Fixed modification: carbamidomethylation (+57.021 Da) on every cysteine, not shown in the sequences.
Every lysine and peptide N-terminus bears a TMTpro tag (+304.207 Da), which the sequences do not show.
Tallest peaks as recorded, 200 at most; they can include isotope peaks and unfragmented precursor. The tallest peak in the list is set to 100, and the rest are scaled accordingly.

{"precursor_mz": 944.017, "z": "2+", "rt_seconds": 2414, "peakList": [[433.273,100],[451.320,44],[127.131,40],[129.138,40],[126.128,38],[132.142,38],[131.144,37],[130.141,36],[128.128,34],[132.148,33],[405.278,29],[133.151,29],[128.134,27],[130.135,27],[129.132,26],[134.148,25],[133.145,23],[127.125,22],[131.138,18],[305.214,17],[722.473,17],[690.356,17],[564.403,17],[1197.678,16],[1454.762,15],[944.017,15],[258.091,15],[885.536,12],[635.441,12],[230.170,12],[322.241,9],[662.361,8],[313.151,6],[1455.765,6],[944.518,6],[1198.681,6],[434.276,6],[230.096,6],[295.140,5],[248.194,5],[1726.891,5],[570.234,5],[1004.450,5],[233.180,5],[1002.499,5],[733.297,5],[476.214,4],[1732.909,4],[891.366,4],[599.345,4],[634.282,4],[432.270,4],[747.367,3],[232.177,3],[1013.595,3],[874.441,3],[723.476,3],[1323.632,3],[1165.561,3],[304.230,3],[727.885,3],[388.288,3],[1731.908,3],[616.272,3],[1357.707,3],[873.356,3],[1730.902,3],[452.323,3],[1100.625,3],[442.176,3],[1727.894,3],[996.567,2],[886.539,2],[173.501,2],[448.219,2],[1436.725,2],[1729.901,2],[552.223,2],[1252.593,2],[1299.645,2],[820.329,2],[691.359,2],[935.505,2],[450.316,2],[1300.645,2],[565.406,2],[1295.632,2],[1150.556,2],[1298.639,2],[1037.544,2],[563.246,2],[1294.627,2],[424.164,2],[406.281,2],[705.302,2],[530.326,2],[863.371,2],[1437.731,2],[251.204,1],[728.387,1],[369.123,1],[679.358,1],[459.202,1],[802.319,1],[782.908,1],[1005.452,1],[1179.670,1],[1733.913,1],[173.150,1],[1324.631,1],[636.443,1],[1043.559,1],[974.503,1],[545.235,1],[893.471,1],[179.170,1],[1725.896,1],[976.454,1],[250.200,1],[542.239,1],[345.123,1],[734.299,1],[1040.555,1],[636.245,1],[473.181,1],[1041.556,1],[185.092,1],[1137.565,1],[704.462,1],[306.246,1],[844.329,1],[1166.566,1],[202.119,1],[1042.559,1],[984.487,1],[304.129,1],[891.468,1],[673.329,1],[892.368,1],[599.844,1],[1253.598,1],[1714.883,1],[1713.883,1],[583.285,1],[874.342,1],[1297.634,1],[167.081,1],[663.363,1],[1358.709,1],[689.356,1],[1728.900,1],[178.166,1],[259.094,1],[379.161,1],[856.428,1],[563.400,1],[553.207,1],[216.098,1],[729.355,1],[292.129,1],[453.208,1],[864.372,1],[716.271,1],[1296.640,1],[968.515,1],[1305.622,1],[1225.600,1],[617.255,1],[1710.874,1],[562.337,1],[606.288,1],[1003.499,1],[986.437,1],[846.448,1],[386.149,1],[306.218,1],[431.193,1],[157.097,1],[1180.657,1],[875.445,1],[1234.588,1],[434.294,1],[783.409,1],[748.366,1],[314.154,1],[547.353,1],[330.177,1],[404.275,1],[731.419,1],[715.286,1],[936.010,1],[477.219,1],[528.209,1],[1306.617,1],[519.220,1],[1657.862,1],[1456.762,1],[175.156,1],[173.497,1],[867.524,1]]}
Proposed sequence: QPCPSQYSAIK
Assignment confidence: 0.99
Matched intensity: 86% | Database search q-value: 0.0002 | Protein match: 3'(2'),5'-bisphosphate nucleotidase 1 (Bpnt1, Q9Z1N4) | Taxon: Rattus norvegicus | Observed mass: 1886.019 Da | Order not shown by the fragments: none
Marked peaks:
433.273  b1
451.320  y1
127.131  reporter ion
129.138  reporter ion
126.128  reporter ion
132.142  reporter ion
131.144  reporter ion
130.141  reporter ion
128.128  reporter ion
132.148  reporter ion
405.278  a1
133.151  reporter ion
128.134  reporter ion
130.135  reporter ion
129.132  reporter ion
134.148  reporter ion
133.145  reporter ion
127.125  reporter ion
131.138  reporter ion
305.214  tag ion
722.473  y4
690.356  b3
564.403  y2
1197.678  y8
1454.762  y10
944.017  precursor 2+
258.091  internal PC
885.536  y5
635.441  y3
662.361  a3
313.151  internal PSQ
1455.765  y10 iso1
944.518  precursor 2+ iso1
1198.681  y8 iso1
434.276  b1 iso1
230.096  internal PC-CO
295.140  internal PSQ-H2O
570.234  internal PCPSQ
1002.499  b6
733.297  internal PCPSQY
476.214  internal PSQY
599.345  y8 2+
634.282  internal PSQYSA
1013.595  y6
874.441  b5
723.476  y4 iso1
1323.632  b9
1165.561  b7
727.885  y10 2+
1357.707  y9
452.323  y1 iso1
1100.625  y7
442.176  internal PCPS
996.567  y6-NH3
886.539  y5 iso1
1436.725  b10
1252.593  b8
691.359  b3 iso1
935.505  precursor-NH3 2+
565.406  y2 iso1
1295.632  a9
563.246  internal PSQYS
406.281  a1 iso1
530.326  b2
1437.731  b10 iso1
728.387  y10 2+ iso1
679.358  y9 2+
1179.670  y8-H2O
1324.631  b9 iso1
636.443  y3 iso1
974.503  a6
345.123  internal CPS
734.299  internal PCPSQY iso1
473.181  internal CPSQ
185.092  internal PS
1137.565  a7
704.462  y4-H2O
1166.566  b7 iso1
984.487  b6-H2O
673.329  b3-NH3
599.844  y8 2+ iso1
1253.598  b8 iso1
1297.634  a9 iso2
167.081  internal PS-H2O
663.363  a3 iso1
1358.709  y9 iso1
259.094  internal PC iso1
379.161  internal SQY
856.428  b5-H2O
216.098  internal SQ
292.129  internal QY
1296.640  a9 iso1
1305.622  b9-H2O
1003.499  b6 iso1
846.448  a5
306.218  tag ion iso1
157.097  internal PS-CO
1180.657  y8-NH3
875.445  b5 iso1
1234.588  b8-H2O
434.294  y1-NH3
314.154  internal PSQ iso1
936.010  precursor-NH3 2+ iso1
477.219  internal PSQY iso1
1306.617  b9-H2O iso1
1456.762  y10 iso2
867.524  y5-H2O

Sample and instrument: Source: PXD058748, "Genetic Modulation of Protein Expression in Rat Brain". In terms of species, the sample is from Rattus norvegicus. Recorded for this sample: material: whole brain. The peptides come from proteins digested with trypsin. Acquired on Orbitrap Fusion with HCD.